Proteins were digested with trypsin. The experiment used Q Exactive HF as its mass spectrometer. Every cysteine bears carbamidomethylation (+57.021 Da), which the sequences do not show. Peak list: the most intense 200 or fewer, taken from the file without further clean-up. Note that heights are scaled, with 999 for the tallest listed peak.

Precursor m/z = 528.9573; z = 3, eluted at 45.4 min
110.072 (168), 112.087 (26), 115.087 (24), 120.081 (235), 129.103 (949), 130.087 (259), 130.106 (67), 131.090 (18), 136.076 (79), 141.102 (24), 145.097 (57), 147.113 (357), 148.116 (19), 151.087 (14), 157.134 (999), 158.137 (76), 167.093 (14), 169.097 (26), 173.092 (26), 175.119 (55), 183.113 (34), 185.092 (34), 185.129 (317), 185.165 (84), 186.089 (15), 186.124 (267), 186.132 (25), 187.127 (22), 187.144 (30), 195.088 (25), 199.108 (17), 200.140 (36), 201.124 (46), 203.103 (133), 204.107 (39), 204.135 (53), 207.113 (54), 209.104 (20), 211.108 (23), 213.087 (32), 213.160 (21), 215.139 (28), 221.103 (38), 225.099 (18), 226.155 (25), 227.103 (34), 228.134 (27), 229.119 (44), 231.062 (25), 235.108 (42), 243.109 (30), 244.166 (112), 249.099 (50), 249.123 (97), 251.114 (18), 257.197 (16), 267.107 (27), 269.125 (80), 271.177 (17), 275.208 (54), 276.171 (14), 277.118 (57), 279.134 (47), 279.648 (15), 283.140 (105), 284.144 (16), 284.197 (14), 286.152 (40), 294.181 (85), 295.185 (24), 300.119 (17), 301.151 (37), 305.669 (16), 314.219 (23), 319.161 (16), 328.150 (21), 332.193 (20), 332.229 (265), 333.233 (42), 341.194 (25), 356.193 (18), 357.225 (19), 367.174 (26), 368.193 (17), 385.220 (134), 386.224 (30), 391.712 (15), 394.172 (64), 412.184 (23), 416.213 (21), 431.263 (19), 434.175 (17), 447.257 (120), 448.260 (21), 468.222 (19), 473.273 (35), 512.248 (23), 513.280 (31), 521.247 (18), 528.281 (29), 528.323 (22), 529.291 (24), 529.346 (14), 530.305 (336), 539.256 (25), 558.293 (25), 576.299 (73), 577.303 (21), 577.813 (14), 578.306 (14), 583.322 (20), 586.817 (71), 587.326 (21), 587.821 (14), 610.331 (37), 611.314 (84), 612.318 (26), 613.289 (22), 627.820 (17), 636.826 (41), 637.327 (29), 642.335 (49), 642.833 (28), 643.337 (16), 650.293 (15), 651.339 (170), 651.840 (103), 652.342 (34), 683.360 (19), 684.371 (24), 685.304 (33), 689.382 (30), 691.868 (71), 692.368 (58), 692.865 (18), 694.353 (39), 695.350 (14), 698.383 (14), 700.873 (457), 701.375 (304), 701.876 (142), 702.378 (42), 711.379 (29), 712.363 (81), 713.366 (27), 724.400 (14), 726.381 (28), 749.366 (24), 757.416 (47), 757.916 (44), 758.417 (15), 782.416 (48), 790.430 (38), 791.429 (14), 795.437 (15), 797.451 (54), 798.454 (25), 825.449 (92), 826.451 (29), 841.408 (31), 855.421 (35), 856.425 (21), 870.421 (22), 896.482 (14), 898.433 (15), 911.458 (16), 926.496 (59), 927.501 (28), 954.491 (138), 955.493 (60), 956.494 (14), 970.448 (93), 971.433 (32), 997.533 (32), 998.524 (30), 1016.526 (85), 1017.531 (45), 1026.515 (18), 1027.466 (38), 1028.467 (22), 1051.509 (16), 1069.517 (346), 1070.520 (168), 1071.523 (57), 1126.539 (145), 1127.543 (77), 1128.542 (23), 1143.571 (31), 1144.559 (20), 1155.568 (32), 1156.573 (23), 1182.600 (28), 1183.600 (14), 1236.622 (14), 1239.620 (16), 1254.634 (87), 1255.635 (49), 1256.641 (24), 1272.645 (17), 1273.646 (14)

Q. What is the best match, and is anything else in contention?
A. ALVERPETLEDGKK (almost certain)

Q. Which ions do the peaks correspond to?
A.
112.087: imm(R-NH3)
129.103: y1-H2O
130.087: y1-NH3
130.106: y1-H2O M+1
131.090: y1-NH3 M+1
147.113: y1
148.116: y1 M+1
157.134: a2
158.137: a2 M+1
185.129: b2
257.197: y2-H2O
275.208: y2
276.171: b5-H2O²⁺
279.648: y5-H2O²⁺
284.197: b3
301.151: int. DGK
314.219: y3-H2O
328.150: int. PET
332.229: y3
333.233: y3 M+1
385.220: int. VER
386.224: int. VER M+1
447.257: y4
448.260: y4 M+1
512.248: int. ERPE
558.293: y5-H2O
576.299: y5
577.303: y5 M+1
577.813: y10-H2O²⁺
578.306: y5 M+2
586.817: y10²⁺
642.335: y11-H2O²⁺
642.833: y11-H2O²⁺ M+1
643.337: y11-H2O²⁺ M+2
651.339: y11²⁺
651.840: y11²⁺ M+1
652.342: y11²⁺ M+2
685.304: int. PETLED
689.382: y6
691.868: y12-H2O²⁺
692.368: y12-H2O²⁺ M+1
692.865: y12-H2O²⁺ M+2
700.873: y12²⁺
701.375: y12²⁺ M+1
701.876: y12²⁺ M+2
702.378: y12²⁺ M+3
757.416: y13²⁺
757.916: y13²⁺ M+1
758.417: y13²⁺ M+2
790.430: y7
791.429: y7 M+1
795.437: b7
896.482: b8
998.524: y9-H2O
1016.526: y9
1017.531: y9 M+1
1236.622: b11-NH3